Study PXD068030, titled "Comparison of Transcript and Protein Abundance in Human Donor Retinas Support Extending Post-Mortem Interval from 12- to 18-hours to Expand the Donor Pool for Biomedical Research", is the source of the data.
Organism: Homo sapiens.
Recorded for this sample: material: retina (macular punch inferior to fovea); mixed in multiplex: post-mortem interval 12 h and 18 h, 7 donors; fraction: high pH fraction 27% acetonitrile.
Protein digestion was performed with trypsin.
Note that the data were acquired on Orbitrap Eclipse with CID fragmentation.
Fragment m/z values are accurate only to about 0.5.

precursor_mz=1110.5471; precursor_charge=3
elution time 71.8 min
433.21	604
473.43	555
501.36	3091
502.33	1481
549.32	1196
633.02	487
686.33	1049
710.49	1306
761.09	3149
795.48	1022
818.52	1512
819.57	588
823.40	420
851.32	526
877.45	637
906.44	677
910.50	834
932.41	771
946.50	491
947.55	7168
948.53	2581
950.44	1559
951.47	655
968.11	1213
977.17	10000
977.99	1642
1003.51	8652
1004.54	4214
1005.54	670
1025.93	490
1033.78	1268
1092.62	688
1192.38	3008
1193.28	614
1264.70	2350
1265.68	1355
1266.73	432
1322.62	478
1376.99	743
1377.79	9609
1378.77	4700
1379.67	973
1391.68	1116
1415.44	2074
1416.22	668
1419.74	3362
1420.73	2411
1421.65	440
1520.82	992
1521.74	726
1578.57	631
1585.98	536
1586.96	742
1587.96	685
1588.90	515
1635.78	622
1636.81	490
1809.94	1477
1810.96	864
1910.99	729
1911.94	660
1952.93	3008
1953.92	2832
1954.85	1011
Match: (tmtpro)-PVPGYEPGYIPGYDTPGYVPGYHGPGYR
Posterior probability: 0.99
Elemental formula: C152[13C]7H218N34[15N]2O43; Error: +1.2 ppm; Intensity explained: 79%; Cleavages seen: 14 of 27; Taxon: Homo sapiens; Precursor neutral mass: 3328.619 Da
Identified fragments: a2 473.43, b2 501.36, y5 549.32, y6 686.33, y13++ 710.49, y14++ 761.09, y22+++ 795.48, b5 or y15++ 818.52, y8 906.44, b6 947.55, b6 iso1 948.53, y18-H2O++ 968.11, y18++ 977.17, y9 1003.51, y19++ 1033.78, y22++ 1192.38, b9 1264.70, y11 1265.68, y11 iso1 1266.73, y12 1322.62, b10 1377.79, b10 iso1 1378.77, b23++ 1391.68, y26++ 1415.44, y13 1419.74, y13 iso1 1420.73, y14 1520.82, y14 iso1 1521.74, b27++ 1578.57, y15 1635.78, y15 iso1 1636.81, b14 1809.94, b14 iso1 1810.96, b15 1910.99, b15 iso1 1911.94, y18 1952.93, y18 iso1 1953.92